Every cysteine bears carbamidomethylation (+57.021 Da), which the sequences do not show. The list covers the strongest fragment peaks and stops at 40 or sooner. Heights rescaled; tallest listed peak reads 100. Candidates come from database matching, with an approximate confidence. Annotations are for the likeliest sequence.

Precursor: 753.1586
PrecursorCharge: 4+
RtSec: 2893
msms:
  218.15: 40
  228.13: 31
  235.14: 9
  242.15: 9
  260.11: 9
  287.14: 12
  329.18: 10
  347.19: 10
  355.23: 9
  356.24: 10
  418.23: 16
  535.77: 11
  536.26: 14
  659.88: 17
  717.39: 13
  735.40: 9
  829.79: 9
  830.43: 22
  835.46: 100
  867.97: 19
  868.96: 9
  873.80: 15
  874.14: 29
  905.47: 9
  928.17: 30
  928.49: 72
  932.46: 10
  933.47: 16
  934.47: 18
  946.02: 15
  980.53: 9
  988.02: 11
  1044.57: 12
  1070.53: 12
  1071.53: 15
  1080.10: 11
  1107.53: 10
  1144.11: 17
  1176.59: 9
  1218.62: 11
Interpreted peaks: 218.15: y2 +AK | 347.19: y3 +E | 418.23: y4 +A | 659.88: y12++ | 717.39: y13++ +D | 867.97: y16++ +STL | 946.02: y18++ +GV | 835.46: y23+++ | 873.80: y24+++ +D | 735.40: y27++++ +GVY | 228.13: b3 +AGV | 1176.59: b11 | 329.18: y3-H2O | 874.14: y24+++ iso1
Candidates:
* AGVYDPNRVFGVSTLDVVRANTFIAEAK (confidence 90%)
Chemical formula: C135H213N37O41; Precursor error: +11.1 ppm; Share of listed intensity explained: 46%; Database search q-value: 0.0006; Stretches of unproven order: G2-V3, P6-F10, S13-L15, V17-I24, A27-K28

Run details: Digested with trypsin. Measured on Q Exactive HF.